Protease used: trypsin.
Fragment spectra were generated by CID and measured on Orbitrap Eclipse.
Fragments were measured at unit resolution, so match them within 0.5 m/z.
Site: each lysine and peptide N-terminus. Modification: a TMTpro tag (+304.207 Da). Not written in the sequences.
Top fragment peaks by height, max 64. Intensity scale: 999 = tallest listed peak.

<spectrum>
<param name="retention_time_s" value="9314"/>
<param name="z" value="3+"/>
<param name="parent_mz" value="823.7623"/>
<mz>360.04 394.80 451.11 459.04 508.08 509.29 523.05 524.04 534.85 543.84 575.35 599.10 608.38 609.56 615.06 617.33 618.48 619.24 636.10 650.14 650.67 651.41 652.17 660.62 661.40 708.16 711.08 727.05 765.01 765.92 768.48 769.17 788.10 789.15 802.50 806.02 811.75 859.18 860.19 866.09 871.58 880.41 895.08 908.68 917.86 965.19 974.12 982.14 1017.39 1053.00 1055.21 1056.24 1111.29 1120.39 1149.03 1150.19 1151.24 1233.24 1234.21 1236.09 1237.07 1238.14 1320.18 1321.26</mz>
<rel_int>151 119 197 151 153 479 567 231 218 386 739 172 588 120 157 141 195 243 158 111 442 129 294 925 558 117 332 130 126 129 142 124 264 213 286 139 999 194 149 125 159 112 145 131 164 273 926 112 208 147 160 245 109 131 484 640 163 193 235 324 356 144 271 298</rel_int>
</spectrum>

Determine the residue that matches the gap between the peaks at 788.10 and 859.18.
Measured gap 71.08 versus residue mass 71.04: a match to alanine (A).

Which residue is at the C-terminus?
Arginine (R)

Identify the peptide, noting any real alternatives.
LGSLLAGTSESPGETEIYQGR
Reliability: 99%

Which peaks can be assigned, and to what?
974.12 -> b17(2+), 660.62 -> b11(2+), 575.35 -> y10(2+), 608.38 -> b10-18(2+), 523.05 -> y4, 509.29 -> b8(2+), 1236.09 -> y11, 802.50 -> b14(2+), 788.10 -> b5, 524.04 -> y4 13C, 1017.39 -> b8, 618.48 -> y11(2+), 859.18 -> b6, 1055.21 -> b18(2+), 636.10 -> y5, 360.04 -> y3, 617.33 -> b10(2+), 806.02 -> y15(2+), 727.05 -> y13(2+), 765.01 -> y6, 866.09 -> y7

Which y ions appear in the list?
y3, y4, y5, y6, y7, y10, y11, y13 and y15.

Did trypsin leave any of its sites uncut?
Count: 0.

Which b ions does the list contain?
b5, b6, b8, b10, b11, b14, b17 and b18.

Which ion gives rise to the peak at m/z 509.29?
m/z 509.29 is labelled b8(2+), which refers to the first 8 residues (LGSLLAGT), charge 2+.